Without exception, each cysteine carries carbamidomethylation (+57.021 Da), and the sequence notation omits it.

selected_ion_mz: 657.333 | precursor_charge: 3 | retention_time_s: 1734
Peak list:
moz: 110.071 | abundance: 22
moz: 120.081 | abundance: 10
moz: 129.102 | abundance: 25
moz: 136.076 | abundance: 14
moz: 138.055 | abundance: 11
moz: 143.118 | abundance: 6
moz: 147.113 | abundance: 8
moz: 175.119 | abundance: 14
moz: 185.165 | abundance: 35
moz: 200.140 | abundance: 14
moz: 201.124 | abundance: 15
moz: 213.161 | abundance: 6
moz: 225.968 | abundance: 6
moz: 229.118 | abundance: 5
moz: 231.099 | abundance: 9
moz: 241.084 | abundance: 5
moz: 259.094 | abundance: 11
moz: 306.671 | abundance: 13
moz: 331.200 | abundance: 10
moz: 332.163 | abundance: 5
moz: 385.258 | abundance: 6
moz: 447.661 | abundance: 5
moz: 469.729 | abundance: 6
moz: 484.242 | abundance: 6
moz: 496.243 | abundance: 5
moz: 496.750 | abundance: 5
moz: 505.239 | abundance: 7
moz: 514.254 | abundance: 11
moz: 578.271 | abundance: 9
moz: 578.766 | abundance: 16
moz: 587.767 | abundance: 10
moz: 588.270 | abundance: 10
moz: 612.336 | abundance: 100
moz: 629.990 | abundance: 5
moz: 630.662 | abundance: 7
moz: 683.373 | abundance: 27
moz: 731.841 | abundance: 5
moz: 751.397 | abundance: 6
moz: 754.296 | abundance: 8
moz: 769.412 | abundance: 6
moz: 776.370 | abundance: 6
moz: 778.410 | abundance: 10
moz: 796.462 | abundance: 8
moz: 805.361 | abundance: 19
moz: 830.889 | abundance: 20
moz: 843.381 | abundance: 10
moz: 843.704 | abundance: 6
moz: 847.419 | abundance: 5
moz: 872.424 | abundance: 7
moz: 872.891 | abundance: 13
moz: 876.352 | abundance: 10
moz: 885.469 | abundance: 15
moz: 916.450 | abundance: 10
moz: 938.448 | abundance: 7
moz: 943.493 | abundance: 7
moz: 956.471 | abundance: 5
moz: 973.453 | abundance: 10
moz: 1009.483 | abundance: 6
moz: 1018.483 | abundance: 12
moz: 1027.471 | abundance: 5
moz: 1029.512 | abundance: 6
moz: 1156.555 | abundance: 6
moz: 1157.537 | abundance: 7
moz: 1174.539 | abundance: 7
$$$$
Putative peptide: EEPKEELTAM[Oxidation]LAPPSPSK (99%)
Elemental formula: C85H140N20O31S; Calculated monoisotopic mass: 1968.9714 Da; Backbone bonds with an ion: 9 of 17; Precursor neutral mass: 1968.977 Da
Marked peaks:
- 129.102: y1-H2O
- 147.113: y1
- 231.099: a2
- 241.084: b2-H2O
- 259.094: b2
- 306.671: y6^2
- 331.200: y3
- 332.163: int. AM[Oxidation]L
- 469.729: b8-H2O^2
- 484.242: b4
- 505.239: b9-H2O^2
- 514.254: b9^2
- 578.766: b10-H2O^2
- 587.767: b10^2
- 588.270: b10^2 M+1
- 612.336: y6
- 683.373: y7
- 796.462: y8
- 938.448: b8-H2O
- 943.493: y9
- 956.471: b8
- 1009.483: b9-H2O
- 1174.539: b10

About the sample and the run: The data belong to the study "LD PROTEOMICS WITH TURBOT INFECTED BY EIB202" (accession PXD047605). The origin of the sample is Scophthalmus maximus. Recorded for this sample: material: liver lipid droplets; time: 48 hours post-injection; treatment: PBS injection (control). The proteins had been digested by trypsin. Fragmentation was carried out by HCD, with Q Exactive HF as the instrument.